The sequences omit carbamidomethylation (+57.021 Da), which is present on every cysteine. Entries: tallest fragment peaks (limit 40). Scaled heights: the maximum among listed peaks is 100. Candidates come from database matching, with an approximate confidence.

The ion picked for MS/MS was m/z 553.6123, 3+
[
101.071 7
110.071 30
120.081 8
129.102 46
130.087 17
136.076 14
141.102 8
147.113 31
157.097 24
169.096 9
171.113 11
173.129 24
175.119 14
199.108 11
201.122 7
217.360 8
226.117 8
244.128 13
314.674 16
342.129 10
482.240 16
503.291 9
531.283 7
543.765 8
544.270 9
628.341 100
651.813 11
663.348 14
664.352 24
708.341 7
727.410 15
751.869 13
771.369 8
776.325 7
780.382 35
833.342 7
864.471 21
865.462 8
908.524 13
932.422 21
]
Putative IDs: {"VGSLDN(deam)AHHVPGGGNVK": 0.95}
Modified residues: deamidation on N6; Molecular formula: C70H111N23O24; Explained intensity: 66%; Bonds covered: 9 of 16; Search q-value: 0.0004; From protein: Microtubule-associated protein 2 (MAP2, P11137); Order taken from the database: D5-H8, G12-V16
Fragment ions: 147.11 = y1+ +K | 531.28 = y6+ | 628.34 = y7+ +P | 314.67 = y7++ | 727.41 = y8+ +V | 864.47 = y9+ +H | 651.81 = y13++ | 751.87 = y15++ +SL | 780.38 = y16++ +G | 157.10 = b2+ +VG | 244.13 = b3+ +S | 932.42 = b9+ | 130.09 = y1-NH3+ | 226.12 = b3-H2O+ | 129.10 = a2+ | 173.13 = int. SL-CO | 201.12 = int. SL | 110.07 = immonium H

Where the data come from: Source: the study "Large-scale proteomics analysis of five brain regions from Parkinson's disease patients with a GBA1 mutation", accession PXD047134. Biological source: Homo sapiens. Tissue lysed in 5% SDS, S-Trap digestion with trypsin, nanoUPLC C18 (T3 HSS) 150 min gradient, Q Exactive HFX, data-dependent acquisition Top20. Conditions of this sample: material: brain tissue; clinical group: idiopathic Parkinson's disease. Digest: trypsin. Fragmentation: HCD.